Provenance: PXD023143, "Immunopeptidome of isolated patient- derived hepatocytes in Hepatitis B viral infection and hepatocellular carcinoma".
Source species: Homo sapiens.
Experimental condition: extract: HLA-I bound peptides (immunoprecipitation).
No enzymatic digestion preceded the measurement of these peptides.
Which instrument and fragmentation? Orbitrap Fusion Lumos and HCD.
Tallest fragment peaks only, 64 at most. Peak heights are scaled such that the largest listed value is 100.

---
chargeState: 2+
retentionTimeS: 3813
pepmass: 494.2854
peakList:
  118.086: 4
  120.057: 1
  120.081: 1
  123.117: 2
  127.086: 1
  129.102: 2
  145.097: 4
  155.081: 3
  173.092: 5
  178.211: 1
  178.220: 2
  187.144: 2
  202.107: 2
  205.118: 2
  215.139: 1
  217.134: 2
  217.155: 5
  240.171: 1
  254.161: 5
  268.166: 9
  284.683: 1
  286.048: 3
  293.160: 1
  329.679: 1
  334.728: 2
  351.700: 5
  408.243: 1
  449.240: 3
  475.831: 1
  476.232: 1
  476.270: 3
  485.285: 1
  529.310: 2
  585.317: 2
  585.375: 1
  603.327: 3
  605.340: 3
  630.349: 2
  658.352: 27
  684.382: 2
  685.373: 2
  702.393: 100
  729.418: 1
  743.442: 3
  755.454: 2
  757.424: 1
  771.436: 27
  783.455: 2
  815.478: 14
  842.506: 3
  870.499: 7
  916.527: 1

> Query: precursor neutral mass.
986.556 Da, where the mass equals 2 times (m/z − 1.00728).

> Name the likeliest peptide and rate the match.
ATIPRPFSV (prob. 0.99)

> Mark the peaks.
ion	m/z
y1	118.086
imm(F)	120.081
a2	145.097
b2-18	155.081
b2	173.092
int(TI-28)	187.144
y2	205.118
int(TI)	215.139
int(PR)	254.161
b3-18	268.166
y6^2+	351.700
y7^2+	408.243
y4	449.240
prec-18^2+	485.285
int(PRPFS)	585.317
y5	605.340
y6-18	684.382
y6-17	685.373
y6	702.393
a7	755.454
b7	783.455
y7	815.478
y8	916.527

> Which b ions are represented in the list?
b2 and b7.

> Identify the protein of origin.
Phenylalanine-4-hydroxylase (PAH, P00439), residues 404 to 412.

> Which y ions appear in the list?
y1, y2, y4, y5, y6, y7 and y8.